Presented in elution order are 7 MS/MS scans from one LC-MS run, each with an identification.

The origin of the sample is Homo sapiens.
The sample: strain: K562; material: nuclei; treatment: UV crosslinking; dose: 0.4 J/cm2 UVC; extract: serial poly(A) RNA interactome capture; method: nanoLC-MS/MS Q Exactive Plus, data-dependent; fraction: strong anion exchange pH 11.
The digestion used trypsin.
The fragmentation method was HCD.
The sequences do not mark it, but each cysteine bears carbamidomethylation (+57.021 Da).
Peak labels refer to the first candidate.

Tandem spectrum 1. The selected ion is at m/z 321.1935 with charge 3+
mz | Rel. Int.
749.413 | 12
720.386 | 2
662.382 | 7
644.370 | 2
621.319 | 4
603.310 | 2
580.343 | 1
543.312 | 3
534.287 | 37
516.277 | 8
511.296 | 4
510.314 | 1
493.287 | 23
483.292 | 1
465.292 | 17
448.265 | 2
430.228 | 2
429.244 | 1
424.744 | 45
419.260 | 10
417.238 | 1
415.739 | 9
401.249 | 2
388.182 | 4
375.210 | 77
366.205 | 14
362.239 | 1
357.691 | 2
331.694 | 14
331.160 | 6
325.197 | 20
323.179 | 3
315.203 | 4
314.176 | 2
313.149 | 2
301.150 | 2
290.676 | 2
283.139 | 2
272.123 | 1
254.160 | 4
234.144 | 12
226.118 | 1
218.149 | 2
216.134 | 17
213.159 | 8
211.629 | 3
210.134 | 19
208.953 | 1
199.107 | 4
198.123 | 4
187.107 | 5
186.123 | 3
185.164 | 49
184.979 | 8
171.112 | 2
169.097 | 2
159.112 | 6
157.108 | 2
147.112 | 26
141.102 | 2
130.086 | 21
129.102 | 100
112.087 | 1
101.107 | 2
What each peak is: 147.112 is y1+ | 234.144 is y2+ | 362.239 is y3+ | 419.260 is y4+ | 210.134 is y4++ | 534.287 is y5+ | 662.382 is y6+ | 331.694 is y6++ | 749.413 is y7+ | 375.210 is y7++ | 424.744 is y8++ | 213.159 is b2+ | 543.312 is b5+ | 129.102 is y1-H2O+ | 130.086 is y1-NH3+ | 216.134 is y2-H2O+ | 401.249 is y4-H2O+ | 516.277 is y5-H2O+ | 644.370 is y6-H2O+ | 323.179 is y6-NH3++ | 366.205 is y7-H2O++ | 415.739 is y8-H2O++ | 185.164 is a2+ | 159.112 is VS-CO internal | 169.097 is VS-H2O internal | 186.123 is GK internal | 187.107 is VS internal | 301.150 is KDG internal | 313.149 is SKD-H2O internal | 315.203 is VSK internal | 331.160 is SKD internal | 388.182 is SKDG internal | 429.244 is KDGK internal | 430.228 is VSKD internal | 101.107 is immonium K
Candidate: LVSKDGKSK (prob. 0.99)
PTMs: none

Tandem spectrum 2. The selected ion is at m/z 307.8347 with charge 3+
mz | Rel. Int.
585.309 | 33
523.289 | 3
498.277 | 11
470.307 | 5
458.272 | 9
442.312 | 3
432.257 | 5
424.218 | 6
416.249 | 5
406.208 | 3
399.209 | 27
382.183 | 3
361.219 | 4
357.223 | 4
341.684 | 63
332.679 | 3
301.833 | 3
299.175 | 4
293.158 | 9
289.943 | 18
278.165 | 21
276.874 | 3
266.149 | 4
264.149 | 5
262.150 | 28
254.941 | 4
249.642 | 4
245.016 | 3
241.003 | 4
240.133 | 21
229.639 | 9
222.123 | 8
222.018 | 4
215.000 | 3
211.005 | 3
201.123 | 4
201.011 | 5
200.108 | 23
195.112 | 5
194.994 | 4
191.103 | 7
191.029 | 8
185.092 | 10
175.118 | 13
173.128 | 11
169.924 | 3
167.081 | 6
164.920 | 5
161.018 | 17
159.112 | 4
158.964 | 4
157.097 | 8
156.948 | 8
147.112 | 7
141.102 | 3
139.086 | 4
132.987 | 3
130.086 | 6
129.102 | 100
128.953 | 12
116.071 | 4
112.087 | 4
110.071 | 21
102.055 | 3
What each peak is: 175.118 is y1+ | 262.150 is y2+ | 399.209 is y3+ | 200.108 is y3++ | 498.277 is y4+ | 249.642 is y4++ | 585.309 is y5+ | 293.158 is y5++ | 341.684 is y6++ | 240.133 is b2+ | 424.218 is b4+ | 523.289 is b5+ | 382.183 is y3-NH3+ | 191.103 is y3-H2O++ | 332.679 is y6-H2O++ | 222.123 is b2-H2O+ | 406.208 is b4-H2O+ | 301.833 is precursor-H2O+++ | 157.097 is PS-CO internal | 167.081 is PS-H2O internal | 185.092 is PS internal | 110.071 is immonium H | 112.087 is immonium R-NH3
Candidate: [Gln->pyro-Glu]-QKPSVHSR (prob. 0.99)
PTMs: cyclisation to pyroglutamate on the N-terminus

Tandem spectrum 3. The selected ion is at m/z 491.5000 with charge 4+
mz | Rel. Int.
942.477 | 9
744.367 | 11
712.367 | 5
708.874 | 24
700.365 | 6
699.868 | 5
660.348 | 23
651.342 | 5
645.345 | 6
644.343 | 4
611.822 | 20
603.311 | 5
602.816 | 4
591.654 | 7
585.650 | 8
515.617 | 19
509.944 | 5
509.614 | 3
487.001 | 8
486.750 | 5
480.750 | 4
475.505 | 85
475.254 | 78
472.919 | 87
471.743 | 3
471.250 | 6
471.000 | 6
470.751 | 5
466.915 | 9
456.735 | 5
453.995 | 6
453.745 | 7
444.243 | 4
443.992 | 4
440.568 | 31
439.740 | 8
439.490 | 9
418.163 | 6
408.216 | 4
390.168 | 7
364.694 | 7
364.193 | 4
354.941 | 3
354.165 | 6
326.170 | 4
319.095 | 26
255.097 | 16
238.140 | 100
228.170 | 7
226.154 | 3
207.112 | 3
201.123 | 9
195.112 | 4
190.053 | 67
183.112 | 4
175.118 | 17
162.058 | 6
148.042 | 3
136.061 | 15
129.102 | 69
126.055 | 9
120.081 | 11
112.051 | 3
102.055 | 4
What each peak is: 175.118 is y1+ | 238.140 is y4++ | 456.735 is y8++ | 611.822 is y11++ | 660.348 is y12++ | 440.568 is y12+++ | 708.874 is y13++ | 472.919 is y13+++ | 515.617 is y14+++ | 591.654 is y16+++ | 443.992 is y16++++ | 602.816 is y11-H2O++ | 603.311 is y11-NH3++ | 651.342 is y12-H2O++ | 699.868 is y13-H2O++ | 700.365 is y13-NH3++ | 475.505 is precursor-CH4SO++++ | 487.001 is precursor-H2O++++ | 102.055 is immonium E | 444.243 is y16++++ isotope
Candidate: [Carbamyl]-M[Oxidation]EVKPPPGRPQPDSGRR (prob. 0.90)
PTMs: carbamylation on the N-terminus and oxidation on M1

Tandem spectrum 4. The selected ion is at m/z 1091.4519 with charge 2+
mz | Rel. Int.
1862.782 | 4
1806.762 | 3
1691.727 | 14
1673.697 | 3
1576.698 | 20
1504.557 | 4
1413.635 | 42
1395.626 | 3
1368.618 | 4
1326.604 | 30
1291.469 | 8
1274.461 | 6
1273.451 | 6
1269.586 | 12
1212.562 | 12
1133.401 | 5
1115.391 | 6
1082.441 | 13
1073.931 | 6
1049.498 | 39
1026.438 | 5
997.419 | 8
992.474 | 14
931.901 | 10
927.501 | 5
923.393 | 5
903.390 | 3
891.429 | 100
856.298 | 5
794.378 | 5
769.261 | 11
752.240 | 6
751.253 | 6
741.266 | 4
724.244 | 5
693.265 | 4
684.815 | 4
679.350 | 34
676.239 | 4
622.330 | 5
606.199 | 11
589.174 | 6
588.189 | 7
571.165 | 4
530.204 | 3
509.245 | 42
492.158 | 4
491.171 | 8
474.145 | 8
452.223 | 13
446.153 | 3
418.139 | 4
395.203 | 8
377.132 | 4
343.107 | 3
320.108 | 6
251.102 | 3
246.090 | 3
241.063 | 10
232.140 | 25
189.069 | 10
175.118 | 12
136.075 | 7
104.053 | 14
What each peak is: 175.118 is y1+ | 232.140 is y2+ | 395.203 is y3+ | 452.223 is y4+ | 509.245 is y5+ | 622.330 is y6+ | 679.350 is y7+ | 794.378 is y8+ | 891.429 is y9+ | 992.474 is y10+ | 1049.498 is y11+ | 1212.562 is y12+ | 1269.586 is y13+ | 1326.604 is y14+ | 1413.635 is y15+ | 1576.698 is y16+ | 1691.727 is y17+ | 903.390 is y18++ | 1862.782 is y19+ | 931.901 is y19++ | 997.419 is y20++ | 189.069 is b2+ | 320.108 is b3+ | 377.132 is b4+ | 491.171 is b5+ | 606.199 is b6+ | 769.261 is b7+ | 856.298 is b8+ | 1133.401 is b11+ | 1291.469 is b13+ | 1395.626 is y15-H2O+ | 923.393 is y19-NH3++ | 474.145 is b5-NH3+ | 588.189 is b6-H2O+ | 589.174 is b6-NH3+ | 751.253 is b7-H2O+ | 752.240 is b7-NH3+ | 1115.391 is b11-H2O+ | 1273.451 is b13-H2O+ | 741.266 is a7+ | 1082.441 is precursor-H2O++ | 246.090 is GMG internal | 251.102 is YS internal | 418.139 is MGNN[Deamidated] internal | 104.053 is immonium M | 136.075 is immonium Y | 1274.461 is b13-H2O+ isotope
Candidate: MGMGNN[Deamidated]YSGGYGTPDGLGGYGR (prob. 0.90); else MGMGN[Deamidated]NYSGGYGTPDGLGGYGR (prob. 0.10)
Localization is not certain.
PTMs: deamidation on N6

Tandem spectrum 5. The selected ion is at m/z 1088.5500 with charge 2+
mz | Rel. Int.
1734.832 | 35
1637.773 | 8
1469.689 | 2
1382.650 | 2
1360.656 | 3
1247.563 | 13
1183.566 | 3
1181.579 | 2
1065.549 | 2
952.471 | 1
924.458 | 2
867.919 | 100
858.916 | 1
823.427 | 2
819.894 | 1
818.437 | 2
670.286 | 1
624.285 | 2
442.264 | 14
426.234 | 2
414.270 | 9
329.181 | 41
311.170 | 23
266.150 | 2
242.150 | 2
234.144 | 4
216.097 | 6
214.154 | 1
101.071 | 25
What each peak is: 234.144 is y2+ | 823.427 is y7+ | 952.471 is y8+ | 1065.549 is y9+ | 1382.650 is y12+ | 1469.689 is y13+ | 1637.773 is y15+ | 1734.832 is y16+ | 867.919 is y16++ | 924.458 is y17++ | 329.181 is b3+ | 442.264 is b4+ | 858.916 is y16-H2O++ | 311.170 is b3-H2O+ | 414.270 is a4+ | 214.154 is QI-CO internal | 216.097 is SQ internal | 242.150 is QI internal | 266.150 is PPA internal | 426.234 is SQIP internal | 101.071 is immonium Q
Candidate: ISQIPPASAMDIEFQQSVSK (prob. 0.90)
PTMs: none

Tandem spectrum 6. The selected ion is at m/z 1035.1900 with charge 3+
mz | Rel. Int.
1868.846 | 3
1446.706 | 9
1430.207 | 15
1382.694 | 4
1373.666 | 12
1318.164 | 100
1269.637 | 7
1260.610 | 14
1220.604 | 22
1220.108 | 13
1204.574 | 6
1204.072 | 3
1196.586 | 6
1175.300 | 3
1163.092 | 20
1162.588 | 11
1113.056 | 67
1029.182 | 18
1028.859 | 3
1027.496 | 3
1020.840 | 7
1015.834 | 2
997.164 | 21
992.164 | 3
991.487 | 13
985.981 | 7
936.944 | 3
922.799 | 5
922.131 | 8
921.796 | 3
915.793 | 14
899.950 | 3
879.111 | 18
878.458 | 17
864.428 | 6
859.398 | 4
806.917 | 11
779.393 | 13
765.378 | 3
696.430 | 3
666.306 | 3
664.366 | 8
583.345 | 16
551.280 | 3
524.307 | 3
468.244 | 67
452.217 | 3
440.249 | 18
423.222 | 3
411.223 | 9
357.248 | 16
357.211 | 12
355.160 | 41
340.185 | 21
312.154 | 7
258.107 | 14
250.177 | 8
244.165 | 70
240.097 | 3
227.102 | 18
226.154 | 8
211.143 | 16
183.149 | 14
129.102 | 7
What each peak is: 244.165 is y2+ | 357.248 is y3+ | 583.345 is y5+ | 696.430 is y6+ | 806.917 is y14++ | 864.428 is y15++ | 899.950 is y16++ | 1113.056 is y20++ | 1162.588 is y21++ | 1220.108 is y22++ | 1269.637 is y23++ | 1318.164 is y24++ | 921.796 is y25+++ | 1446.706 is y26++ | 997.164 is y27+++ | 211.143 is b2+ | 340.185 is b3+ | 468.244 is b4+ | 664.366 is b6+ | 779.393 is b7+ | 878.458 is b8+ | 1204.072 is b22++ | 1260.610 is b23++ | 1373.666 is b25++ | 1430.207 is b26++ | 129.102 is y1-H2O+ | 226.154 is y2-H2O+ | 183.149 is a2+ | 440.249 is a4+ | 1028.859 is precursor-H2O+++ | 1029.182 is precursor-NH3+++ | 227.102 is PE internal | 240.097 is EQ-H2O internal | 258.107 is EQ internal | 312.154 is PVD internal | 355.160 is PEQ internal | 411.223 is PVDV internal | 551.280 is PEQPV internal | 666.306 is PEQPVD internal | 922.131 is y25+++ isotope | 1163.092 is y21++ isotope | 1204.574 is b22++ isotope | 1220.604 is y22++ isotope
Candidate: LPEQPVDVPSEIADSSMTRPQELPELPK with an M+1 precursor (prob. 0.90)
PTMs: none

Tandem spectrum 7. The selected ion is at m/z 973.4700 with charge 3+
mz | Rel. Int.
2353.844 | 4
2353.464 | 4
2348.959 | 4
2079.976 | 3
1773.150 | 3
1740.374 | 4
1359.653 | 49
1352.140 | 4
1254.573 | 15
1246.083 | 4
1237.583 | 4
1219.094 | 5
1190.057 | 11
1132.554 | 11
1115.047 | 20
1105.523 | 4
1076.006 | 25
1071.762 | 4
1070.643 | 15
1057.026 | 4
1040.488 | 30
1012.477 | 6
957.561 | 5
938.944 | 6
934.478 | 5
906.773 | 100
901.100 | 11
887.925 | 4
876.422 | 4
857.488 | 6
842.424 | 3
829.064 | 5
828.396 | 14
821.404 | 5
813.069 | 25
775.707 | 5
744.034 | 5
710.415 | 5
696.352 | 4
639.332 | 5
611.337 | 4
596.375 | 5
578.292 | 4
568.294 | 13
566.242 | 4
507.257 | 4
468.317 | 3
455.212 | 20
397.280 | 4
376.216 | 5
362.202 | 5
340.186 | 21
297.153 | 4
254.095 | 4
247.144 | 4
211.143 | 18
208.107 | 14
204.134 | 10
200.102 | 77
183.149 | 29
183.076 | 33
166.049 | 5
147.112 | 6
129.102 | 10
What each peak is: 147.112 is y1+ | 204.134 is y2+ | 376.216 is y4+ | 934.478 is y9+ | 887.925 is y17++ | 2079.976 is y20+ | 1040.488 is y20++ | 1076.006 is y21++ | 1132.554 is y22++ | 1190.057 is y23++ | 1254.573 is y24++ | 1359.653 is y26++ | 906.773 is y26+++ | 200.102 is b2+ | 297.153 is b3+ | 129.102 is y1-H2O+ | 1246.083 is y24-NH3++ | 183.076 is b2-NH3+ | 821.404 is b8-NH3+ | 340.186 is PLE internal | 455.212 is PLED internal | 568.294 is PLEDL internal | 639.332 is PLEDLA internal
Candidate: AQPLEDLAGFTELSETSGHTQESLTAGK with an M+1 precursor (prob. 0.90)
PTMs: none